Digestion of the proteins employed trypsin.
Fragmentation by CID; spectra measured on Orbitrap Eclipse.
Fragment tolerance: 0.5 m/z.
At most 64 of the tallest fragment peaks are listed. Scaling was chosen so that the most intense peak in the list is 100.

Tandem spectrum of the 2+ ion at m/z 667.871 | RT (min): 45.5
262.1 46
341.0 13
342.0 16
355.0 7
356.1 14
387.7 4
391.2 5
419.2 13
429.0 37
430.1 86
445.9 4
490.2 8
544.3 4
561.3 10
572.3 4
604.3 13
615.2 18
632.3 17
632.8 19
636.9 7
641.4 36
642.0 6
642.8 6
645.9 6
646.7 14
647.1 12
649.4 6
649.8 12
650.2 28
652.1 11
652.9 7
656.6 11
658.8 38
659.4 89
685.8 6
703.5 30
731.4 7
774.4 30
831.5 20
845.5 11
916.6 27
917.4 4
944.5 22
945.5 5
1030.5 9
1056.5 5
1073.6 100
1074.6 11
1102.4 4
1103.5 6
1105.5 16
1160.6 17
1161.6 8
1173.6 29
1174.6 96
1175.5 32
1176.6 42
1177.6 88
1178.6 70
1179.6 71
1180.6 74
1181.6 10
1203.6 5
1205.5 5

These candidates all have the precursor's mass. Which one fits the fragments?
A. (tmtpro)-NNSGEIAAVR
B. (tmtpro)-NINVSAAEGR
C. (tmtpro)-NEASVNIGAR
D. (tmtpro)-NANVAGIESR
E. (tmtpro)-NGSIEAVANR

D
Series b and y, matched ions: 4 for A, 5 for B, 3 for C, 16 for D and 5 for E.

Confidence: 99%
Ion assignments: 262.1 [y2]; 391.2 [y3]; 419.2 [b1]; 490.2 [b2]; 544.3 [y5-NH3]; 561.3 [y5]; 604.3 [b3]; 615.2 [y6-NH3]; 632.3 [y6]; 658.8 [parent-H2O++]; 703.5 [b4]; 731.4 [y7]; 774.4 [b5]; 831.5 [b6]; 845.5 [y8]; 916.6 [y9]; 917.4 [y9 13C]; 944.5 [b7]; 945.5 [b7 13C]; 1056.5 [b8-NH3]; 1073.6 [b8]; 1074.6 [b8 13C]; 1160.6 [b9]; 1161.6 [b9 13C]